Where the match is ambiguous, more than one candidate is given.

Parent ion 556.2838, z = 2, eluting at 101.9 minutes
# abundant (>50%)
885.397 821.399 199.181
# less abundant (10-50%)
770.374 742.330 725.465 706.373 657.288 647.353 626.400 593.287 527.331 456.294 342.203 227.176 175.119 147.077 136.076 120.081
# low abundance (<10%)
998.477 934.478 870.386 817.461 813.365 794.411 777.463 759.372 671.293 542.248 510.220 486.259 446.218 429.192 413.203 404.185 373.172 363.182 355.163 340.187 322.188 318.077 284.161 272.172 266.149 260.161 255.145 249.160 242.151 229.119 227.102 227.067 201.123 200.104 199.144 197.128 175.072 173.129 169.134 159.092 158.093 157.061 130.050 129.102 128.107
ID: LIDIFM[+15.9949]GMR (98%)
Modified residues: oxidation on M6 | Elemental formula: C49H82N12O13S2 | Error: -3.2 ppm | Bond coverage: 7 of 8 | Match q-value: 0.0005 | Neutral mass: 1110.553 Da
Annotation: 175.12: y1 | 363.18: y3 | 510.22: y4 | 657.29: y5 | 770.37: y6 | 885.40: y7 | 998.48: y8 | 227.18: b2 | 342.20: b3 | 158.09: y1-NH3 | 446.22: y4-CH4SO | 593.29: y5-CH4SO | 706.37: y6-CH4SO | 821.40: y7-CH4SO | 934.48: y8-CH4SO | 199.18: a2 | 120.08: imm F

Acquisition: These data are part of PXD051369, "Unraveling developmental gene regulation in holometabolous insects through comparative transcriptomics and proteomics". In terms of species, the sample is from Bombyx mori. Conditions of this sample: material: whole animal; time: egg, freshly laid (white); stage: egg. The digest was prepared with trypsin. The peptide ions were fragmented by HCD; the mass spectrometer was Orbitrap Exploris 480.